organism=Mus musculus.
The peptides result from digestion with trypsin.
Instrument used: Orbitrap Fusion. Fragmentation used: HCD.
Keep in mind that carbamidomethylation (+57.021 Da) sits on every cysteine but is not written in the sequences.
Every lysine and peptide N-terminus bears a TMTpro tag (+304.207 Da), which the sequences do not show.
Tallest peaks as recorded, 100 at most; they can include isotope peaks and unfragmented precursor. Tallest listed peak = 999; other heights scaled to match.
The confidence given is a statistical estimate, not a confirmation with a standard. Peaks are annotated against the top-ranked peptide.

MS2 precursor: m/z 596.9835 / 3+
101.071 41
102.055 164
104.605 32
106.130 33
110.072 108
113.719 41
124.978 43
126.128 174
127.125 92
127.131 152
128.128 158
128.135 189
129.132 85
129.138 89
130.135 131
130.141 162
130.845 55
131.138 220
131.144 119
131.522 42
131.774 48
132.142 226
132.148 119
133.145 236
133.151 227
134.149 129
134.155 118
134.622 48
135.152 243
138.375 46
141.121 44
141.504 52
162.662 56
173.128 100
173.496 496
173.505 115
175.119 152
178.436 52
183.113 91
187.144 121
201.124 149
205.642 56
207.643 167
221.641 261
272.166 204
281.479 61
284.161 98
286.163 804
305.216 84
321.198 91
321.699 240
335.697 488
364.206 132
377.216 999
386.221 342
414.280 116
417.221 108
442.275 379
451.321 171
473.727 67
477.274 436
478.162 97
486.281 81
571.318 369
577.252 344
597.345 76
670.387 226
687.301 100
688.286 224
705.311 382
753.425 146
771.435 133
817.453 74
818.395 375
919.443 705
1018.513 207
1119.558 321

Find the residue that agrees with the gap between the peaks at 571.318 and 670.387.
The distance between the peaks is 99.069, which fits the residue mass of valine (V), 99.068.

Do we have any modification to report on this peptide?
No modification to report.

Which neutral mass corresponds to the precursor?
First m/z − 1.00728, then × 3: 1787.929 Da.

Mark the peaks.
| m/z | ion |
|---|---|
| 175.12 | y1 |
| 417.22 | y4 |
| 577.25 | y5 |
| 705.31 | y6 |
| 818.40 | y7 |
| 919.44 | y8 |
| 1018.51 | y9 |
| 1119.56 | y10 |
| 442.28 | b1 |
| 221.64 | b1++ |
| 571.32 | b2 |
| 286.16 | b2++ |
| 670.39 | b3 |
| 335.70 | b3++ |
| 771.44 | b4 |
| 386.22 | b4++ |
| 486.28 | b6++ |
| 688.29 | y6-NH3 |
| 753.43 | b4-H2O |
| 377.22 | b4-H2O++ |
| 477.27 | b6-H2O++ |
| 414.28 | a1 |
| 173.13 | internal-VT-CO |
| 183.11 | internal-VT-H2O |
| 201.12 | internal-VT |
| 101.07 | immonium Q |
| 102.06 | immonium E |
| 110.07 | immonium H |
| 305.22 | whole tag |
| 126.13 | reporter |
| 127.13 | reporter |
| 127.13 | reporter |
| 128.13 | reporter |
| 128.14 | reporter |
| 129.13 | reporter |
| 129.14 | reporter |
| 130.14 | reporter |
| 130.14 | reporter |
| 131.14 | reporter |
| 131.14 | reporter |
| 132.14 | reporter |
| 132.15 | reporter |
| 133.15 | reporter |
| 133.15 | reporter |
| 134.15 | reporter |
| 134.16 | reporter |
| 135.15 | reporter |

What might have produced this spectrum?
{"HEVTVTLQCAGNR": 0.99}

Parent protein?
Sulfite oxidase, mitochondrial (Suox, Q8R086), residues 257 to 269.